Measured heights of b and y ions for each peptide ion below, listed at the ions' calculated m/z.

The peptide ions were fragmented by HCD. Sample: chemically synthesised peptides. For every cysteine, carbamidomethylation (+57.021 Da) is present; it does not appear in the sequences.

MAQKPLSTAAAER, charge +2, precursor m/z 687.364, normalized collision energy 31
  '915.4894','999' = y9
  '331.1435','170' = b3
  '203.0849','120' = b2
  '1043.5844','90' = y10
  '522.2958','70' = y10(2+)
  '705.3526','60' = y7
  '175.1190','50' = y1
  '304.1616','20' = y2
  '458.2484','20' = y9(2+)
  '459.2384','20' = b4
  '618.3206','20' = y6
  '446.2358','10' = y4
  '517.2729','10' = y5
  '586.3251','10' = y11(2+)
  '621.8437','10' = y12(2+)
  '1171.6429','10' = y11

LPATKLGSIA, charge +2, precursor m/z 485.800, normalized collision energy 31
  '429.2582','999' = y9(2+)
  '760.4564','390' = y8
  '689.4192','270' = y7
  '857.5091','160' = y9
  '768.4614','130' = b8
  '211.1441','120' = b2
  '384.7343','100' = b8(2+)
  '588.3715','70' = y6
  '511.3239','60' = b5
  '203.1390','50' = y2
  '460.2766','30' = y5
  '282.1812','20' = b3
  '681.4294','10' = b7

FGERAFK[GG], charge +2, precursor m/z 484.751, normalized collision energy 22
  '708.3464','999' = b6
  '261.1557','849' = y1
  '821.4265','370' = y6
  '764.4050','250' = y5
  '561.2780','190' = b5
  '408.2242','180' = y2
  '205.0972','130' = b2
  '411.2169','100' = y6(2+)
  '490.2408','100' = b4
  '635.3624','90' = y4
  '479.2613','60' = y3
  '334.1397','50' = b3
  '382.7061','50' = y5(2+)